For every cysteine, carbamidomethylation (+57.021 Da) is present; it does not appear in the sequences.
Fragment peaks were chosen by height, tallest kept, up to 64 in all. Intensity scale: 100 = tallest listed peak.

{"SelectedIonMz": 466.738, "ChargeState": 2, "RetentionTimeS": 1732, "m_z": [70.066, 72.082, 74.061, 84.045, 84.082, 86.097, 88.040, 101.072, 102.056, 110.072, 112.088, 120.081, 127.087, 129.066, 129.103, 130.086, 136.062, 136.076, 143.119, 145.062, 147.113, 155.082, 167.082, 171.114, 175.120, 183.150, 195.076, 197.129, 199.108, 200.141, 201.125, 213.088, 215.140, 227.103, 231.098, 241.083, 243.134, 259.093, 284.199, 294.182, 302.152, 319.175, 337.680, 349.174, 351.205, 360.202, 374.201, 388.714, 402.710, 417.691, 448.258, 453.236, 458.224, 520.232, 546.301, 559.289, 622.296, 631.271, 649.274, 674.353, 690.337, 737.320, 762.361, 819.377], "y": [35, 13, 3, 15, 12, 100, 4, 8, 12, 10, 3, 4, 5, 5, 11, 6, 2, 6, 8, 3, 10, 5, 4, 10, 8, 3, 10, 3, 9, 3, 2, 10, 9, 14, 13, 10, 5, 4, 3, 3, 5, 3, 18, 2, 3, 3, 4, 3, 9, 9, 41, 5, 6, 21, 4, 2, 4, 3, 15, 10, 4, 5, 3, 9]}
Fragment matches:
Imm-E-H2O 84.045
Imm-L/I 86.097
Imm-Q 101.072
Imm-E 102.056
Imm-R-NH3 112.088
a2 143.119
b2 171.114
y1 175.120
b3 284.199
precursor-NH3++ 458.224
y4 520.232
y5-H2O 631.271
y5 649.274
y6 762.361
y7 819.377
Top hit: LGLEGCQR
Chance of being right: 0.90
Modifications: only the fixed ones; Formula: C37H65N13O13S; Monoisotopic mass: 931.4546 Da; From protein: Exosome complex component MTR3 (EXOSC6, Q5RKV6); Location: 243-250; Organism: Homo sapiens; Residues whose order the peaks leave open: G5-Q7

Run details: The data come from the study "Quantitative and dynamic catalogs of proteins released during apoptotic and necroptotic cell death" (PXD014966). Sample from Homo sapiens. The peptides result from digestion with trypsin. Fragmentation technique: HCD.